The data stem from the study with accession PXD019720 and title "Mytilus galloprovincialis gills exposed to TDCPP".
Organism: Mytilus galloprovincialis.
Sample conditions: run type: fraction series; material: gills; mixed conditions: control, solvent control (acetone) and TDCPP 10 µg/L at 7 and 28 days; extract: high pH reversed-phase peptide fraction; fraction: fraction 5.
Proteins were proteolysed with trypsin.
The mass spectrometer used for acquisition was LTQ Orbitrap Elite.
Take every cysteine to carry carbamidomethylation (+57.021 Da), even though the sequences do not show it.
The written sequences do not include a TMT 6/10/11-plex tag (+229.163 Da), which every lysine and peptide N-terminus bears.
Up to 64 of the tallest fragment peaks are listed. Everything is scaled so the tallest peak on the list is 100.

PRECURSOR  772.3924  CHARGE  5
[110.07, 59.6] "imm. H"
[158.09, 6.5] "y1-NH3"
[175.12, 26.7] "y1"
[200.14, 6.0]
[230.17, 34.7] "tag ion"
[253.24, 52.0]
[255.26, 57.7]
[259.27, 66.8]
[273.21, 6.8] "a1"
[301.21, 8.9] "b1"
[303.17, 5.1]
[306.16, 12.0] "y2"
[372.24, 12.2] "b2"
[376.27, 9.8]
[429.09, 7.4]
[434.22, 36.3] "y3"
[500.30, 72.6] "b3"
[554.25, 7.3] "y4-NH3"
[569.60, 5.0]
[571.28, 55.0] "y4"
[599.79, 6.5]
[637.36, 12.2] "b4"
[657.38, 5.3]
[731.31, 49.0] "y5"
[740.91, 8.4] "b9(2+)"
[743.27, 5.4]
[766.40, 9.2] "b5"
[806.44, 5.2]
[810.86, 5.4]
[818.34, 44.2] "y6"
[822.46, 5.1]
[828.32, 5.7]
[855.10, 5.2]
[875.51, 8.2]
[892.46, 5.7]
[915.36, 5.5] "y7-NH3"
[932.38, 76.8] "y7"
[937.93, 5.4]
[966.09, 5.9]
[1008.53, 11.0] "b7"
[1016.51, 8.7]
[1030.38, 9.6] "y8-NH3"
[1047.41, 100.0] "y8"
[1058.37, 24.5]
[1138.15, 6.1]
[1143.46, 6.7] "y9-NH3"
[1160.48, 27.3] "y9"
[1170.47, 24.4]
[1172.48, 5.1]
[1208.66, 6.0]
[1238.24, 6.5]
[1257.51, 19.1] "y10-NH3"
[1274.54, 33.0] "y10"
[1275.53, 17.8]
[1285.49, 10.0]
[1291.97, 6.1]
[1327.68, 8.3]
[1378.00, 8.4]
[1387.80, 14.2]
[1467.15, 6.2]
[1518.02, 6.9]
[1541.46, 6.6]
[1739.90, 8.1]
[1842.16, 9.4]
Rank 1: AAQHELEKDEGDKFNALNLDNSCHQMR
Probability correct: 0.99
PTMs: only the fixed ones
Monoisotopic mass: 3856.9193 Da
Intensity explained: 62%
Species: Mytilus galloprovincialis
Observed mass: 3856.926 Da
Order not shown by the fragments: L6-E7, K8-D9, E10-L17